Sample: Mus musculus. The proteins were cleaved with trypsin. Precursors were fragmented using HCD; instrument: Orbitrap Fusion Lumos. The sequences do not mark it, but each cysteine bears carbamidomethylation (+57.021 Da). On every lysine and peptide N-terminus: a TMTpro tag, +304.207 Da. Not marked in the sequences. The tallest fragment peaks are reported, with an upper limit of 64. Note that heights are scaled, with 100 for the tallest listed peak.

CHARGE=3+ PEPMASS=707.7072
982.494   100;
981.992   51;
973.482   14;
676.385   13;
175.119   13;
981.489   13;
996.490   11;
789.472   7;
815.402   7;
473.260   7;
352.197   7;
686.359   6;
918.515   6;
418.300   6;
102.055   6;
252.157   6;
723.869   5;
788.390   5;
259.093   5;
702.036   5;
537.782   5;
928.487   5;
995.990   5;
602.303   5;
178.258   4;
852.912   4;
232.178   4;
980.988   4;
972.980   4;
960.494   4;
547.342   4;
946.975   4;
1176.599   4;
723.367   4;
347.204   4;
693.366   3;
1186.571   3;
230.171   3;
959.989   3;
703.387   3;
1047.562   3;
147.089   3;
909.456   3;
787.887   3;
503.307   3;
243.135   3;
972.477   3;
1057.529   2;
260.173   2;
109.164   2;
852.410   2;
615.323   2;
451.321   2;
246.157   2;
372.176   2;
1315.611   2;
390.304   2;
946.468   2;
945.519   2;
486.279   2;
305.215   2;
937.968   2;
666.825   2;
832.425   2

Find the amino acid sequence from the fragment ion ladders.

The precursor, m/z 707.7072 with charge state 3+, has neutral mass 2120.100 Da.

Series: y; read from: C-terminus; start: water plus a proton (19.018):
y1 175.119: +156.101 = R
y2 246.157: +71.038 = A
y3 347.204: +101.047 = T
y4 503.307: +156.103 = R
y6 703.387: +200.080 = possibly A + E
y7 832.425: +129.038 = E
y8 945.519: +113.094 = L/I
Difference between MH+ and the last y ion: 1175.59 = residues left unassigned

Starting from a proton (1.007), the b series reads from the N-terminus:
b1 418.300: +417.293 = L/I with the terminal +304.21
b2 547.342: +129.042 = E
b3 676.385: +129.043 = E
b4 789.472: +113.087 = L/I
b5 918.515: +129.043 = E
b6 1047.562: +129.047 = E
b7 1176.599: +129.037 = E

Combined: LEELEEELE[200.080 Da]RTAR. These steps give only the mass of each gap. L = Leu or Ile.

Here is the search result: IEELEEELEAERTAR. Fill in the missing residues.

200.080 Da is AE, whose residues add up to 200.080.
The peptide's calculated mass is 2120.092 Da.

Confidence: 90%
Alternative assignments: IEELEEEIEAERATR, probability 10%
Explained peaks (first sequence):
E immonium 102.06
y1 175.12
y2 246.16
y4^2 252.16
tag ion 305.22
y3 347.20
y6^2 352.20
int. EEL 372.18
a1 390.30
b1 418.30
y8^2 473.26
y4-17 486.28
y4 503.31
y9^2 537.78
b2 547.34
y10^2 602.30
y5-17 615.32
y11^2 666.83
b3 676.39
y6-17 686.36
p-17^3 702.04
y6 703.39
y12^2 723.37
y12^2 iso1 723.87
y13^2 787.89
b4 789.47
y7-17 815.40
y7 832.43
y14^2 852.41
y14^2 iso1 852.91
b5 918.52
y8-17 928.49
y8 945.52
b6 1047.56
y9-17 1057.53
b7 1176.60
y10-17 1186.57
y11-17 1315.61